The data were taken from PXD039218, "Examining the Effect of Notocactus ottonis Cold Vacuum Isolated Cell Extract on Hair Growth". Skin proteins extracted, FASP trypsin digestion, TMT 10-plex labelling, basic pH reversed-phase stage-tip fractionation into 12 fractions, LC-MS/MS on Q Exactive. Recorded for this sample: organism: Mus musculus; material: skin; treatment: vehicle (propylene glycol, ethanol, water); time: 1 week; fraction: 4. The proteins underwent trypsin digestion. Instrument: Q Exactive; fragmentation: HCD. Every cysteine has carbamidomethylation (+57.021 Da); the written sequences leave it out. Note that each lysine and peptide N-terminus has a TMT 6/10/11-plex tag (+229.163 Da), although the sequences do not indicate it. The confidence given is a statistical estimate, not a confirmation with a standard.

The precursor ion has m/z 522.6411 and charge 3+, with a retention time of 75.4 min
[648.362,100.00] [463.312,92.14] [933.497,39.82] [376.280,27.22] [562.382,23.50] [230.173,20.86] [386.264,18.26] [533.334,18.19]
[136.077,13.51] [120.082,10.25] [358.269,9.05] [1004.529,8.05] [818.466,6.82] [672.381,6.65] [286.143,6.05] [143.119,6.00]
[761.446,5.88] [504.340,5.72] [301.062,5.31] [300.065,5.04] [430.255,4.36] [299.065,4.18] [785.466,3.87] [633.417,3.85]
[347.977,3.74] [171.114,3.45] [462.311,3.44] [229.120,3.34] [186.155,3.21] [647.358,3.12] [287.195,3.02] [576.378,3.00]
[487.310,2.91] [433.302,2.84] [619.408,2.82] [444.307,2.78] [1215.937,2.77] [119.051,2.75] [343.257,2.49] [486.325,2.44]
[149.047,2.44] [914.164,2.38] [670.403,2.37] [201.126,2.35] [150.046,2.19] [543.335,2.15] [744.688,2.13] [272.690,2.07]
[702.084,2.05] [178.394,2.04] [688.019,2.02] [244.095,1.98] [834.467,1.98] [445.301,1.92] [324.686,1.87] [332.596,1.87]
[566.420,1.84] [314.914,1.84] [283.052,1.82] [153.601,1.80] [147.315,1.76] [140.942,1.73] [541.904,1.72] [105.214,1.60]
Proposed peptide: GVFDLGDAVSK
Estimated confidence: 99%
PTMs: only the fixed ones; Monoisotopic mass: 1564.8867 Da; Precursor mass error: +9.5 ppm; Intensity explained: 77%
Annotation: 376.280 -> y_1 +K, 463.312 -> y_2 +S, 562.382 -> y_3 +V, 633.417 -> y_4 +A, 287.195 -> b_1 +G, 386.264 -> b_2 +V, 533.334 -> b_3 +F, 648.362 -> b_4 +D, 761.446 -> b_5 +L, 818.466 -> b_6 +G, 933.497 -> b_7 +D, 1004.529 -> b_8 +A, 445.301 -> y_2-H2O, 272.690 -> y_3-H2O^2, 358.269 -> a_2, 143.119 -> LG-CO internal, 171.114 -> LG internal, 201.126 -> DL-CO internal, 229.120 -> DL internal, 244.095 -> GDA internal, 286.143 -> DLG internal, 120.082 -> imm. F, 230.173 -> tag ion